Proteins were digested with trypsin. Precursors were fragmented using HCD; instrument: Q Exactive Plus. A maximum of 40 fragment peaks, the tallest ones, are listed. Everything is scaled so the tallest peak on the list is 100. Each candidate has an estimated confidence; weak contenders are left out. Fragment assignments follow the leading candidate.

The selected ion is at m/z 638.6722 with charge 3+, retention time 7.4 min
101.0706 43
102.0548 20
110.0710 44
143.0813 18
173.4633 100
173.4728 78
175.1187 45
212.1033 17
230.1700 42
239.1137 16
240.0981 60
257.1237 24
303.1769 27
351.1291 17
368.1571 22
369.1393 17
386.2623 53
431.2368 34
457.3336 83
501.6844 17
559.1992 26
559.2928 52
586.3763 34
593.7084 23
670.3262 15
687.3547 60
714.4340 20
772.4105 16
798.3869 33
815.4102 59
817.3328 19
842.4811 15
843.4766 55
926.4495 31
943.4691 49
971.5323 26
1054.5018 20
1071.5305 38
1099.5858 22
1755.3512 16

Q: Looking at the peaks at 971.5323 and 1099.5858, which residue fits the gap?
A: The residue mass of glutamine (Q) is 128.0586, which matches the gap of 128.0535.

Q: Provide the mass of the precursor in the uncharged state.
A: First m/z − 1.00728, then × 3: 1912.995 Da.

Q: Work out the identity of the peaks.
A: 175.12 (y(1)), 303.18 (y(2)), 431.24 (y(3)), 559.29 (y(4)), 687.35 (y(5)), 815.41 (y(6)), 943.47 (y(7)), 1071.53 (y(8)), 457.33 (b(2)), 586.38 (b(3)), 714.43 (b(4)), 843.48 (b(5)), 971.53 (b(6)), 1099.59 (b(7)), 670.33 (y(5)-NH3), 798.39 (y(6)-NH3), 926.45 (y(7)-NH3), 1054.50 (y(8)-NH3), 257.12 (internal QQ), 101.07 (imm Q), 102.05 (imm E), 230.17 (cleaved tag)

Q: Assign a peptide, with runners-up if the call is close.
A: VK[TMT6plex]EQEQQQQQQQR (confidence 0.99)

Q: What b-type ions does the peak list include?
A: b2, b3, b4, b5, b6 and b7.